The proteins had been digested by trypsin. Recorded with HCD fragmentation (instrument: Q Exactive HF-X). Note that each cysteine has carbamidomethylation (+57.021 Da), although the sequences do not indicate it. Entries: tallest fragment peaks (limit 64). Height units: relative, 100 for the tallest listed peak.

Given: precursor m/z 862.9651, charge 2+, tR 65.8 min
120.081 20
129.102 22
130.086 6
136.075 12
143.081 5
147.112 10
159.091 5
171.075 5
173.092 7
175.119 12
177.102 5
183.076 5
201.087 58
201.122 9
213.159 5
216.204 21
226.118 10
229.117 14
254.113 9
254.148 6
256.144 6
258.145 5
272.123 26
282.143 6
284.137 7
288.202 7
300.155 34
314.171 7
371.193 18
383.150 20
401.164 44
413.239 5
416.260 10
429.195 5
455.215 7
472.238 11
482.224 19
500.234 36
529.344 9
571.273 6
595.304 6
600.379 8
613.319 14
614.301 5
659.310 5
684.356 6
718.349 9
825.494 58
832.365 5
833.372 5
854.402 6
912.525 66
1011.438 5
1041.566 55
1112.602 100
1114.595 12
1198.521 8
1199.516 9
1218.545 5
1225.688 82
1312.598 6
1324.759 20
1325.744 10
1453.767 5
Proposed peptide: EAAEVIAESPQALQLR, firm
PTMs: none; Explained intensity: 75%; Backbone bonds with an ion: 13 of 15; Observed mass: 1723.916 Da
Peak labels: 143.08: AA internal, 173.09: a2, 175.12: y1, 183.08: b2-H2O, 201.09: b2, 201.12: EV-CO internal, 213.16: VI internal, 226.12: PQ internal, 229.12: EV internal, 254.11: b3-H2O, 272.12: b3, 282.14: AEV-H2O internal, 288.20: y2, 300.16: AEV internal, 314.17: IAE internal, 371.19: AAEV internal, 401.16: b4, 413.24: AEVI internal, 416.26: y3, 472.24: a5, 482.22: b5-H2O, 500.23: b5, 529.34: y4, 595.30: b6-H2O, 600.38: y5, 613.32: b6, 684.36: b7, 825.49: y7, 912.53: y8, 1041.57: y9, 1112.60: y10, 1225.69: y11, 1324.76: y12